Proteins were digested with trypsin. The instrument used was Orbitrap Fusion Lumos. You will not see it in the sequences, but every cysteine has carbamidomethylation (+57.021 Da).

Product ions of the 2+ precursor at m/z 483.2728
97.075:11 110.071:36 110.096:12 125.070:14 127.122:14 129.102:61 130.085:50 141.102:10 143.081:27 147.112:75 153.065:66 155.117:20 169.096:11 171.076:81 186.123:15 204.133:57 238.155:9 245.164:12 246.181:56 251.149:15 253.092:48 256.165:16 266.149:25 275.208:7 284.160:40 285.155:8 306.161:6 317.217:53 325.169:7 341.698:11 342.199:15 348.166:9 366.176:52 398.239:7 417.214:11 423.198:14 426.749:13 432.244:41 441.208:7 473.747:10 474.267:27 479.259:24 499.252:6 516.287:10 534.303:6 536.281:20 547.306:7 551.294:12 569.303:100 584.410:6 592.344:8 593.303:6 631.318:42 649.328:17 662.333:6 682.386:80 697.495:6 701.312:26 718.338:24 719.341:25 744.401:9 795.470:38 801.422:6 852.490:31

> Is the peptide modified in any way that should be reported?
Yes - acetylation on the N-terminus.

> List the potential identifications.
[+42.0106]-AGLLHDIGK
Posterior probability: 0.90

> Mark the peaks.
H immonium (110.071); y1-H2O (129.102); y1-NH3 (130.085); a2 (143.081); y1 (147.112); b2-H2O (153.065); b2 (171.076); y2-H2O (186.123); y2 (204.133); internal LH (251.149); internal HD (253.092); a3 (256.165); b3-H2O (266.149); b3 (284.160); y5++ (285.155); y3 (317.217); b6++ (325.169); y6++ (341.698); internal LHD (366.176); y7++ (398.239); internal HDIG (423.198); y8++ (426.749); y4 (432.244); prec-H2O++ (474.267); internal LLHD (479.259); b5-H2O (516.287); b5 (534.303); y5-H2O (551.294); y5 (569.303); b6-H2O (631.318); b6 (649.328); y6 (682.386); b7-H2O (744.401); y7 (795.470); b8-H2O (801.422); y8 (852.490)

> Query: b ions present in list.
b2, b3, b5 and b6.

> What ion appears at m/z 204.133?
The annotation at m/z 204.133 is y2, which stands for the last 2 residues (GK), charge 1+.

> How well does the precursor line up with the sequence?
m/z (calc) = 483.2744; error = -3.2 ppm.

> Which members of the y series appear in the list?
y1, y2, y3, y4, y5, y6, y7 and y8.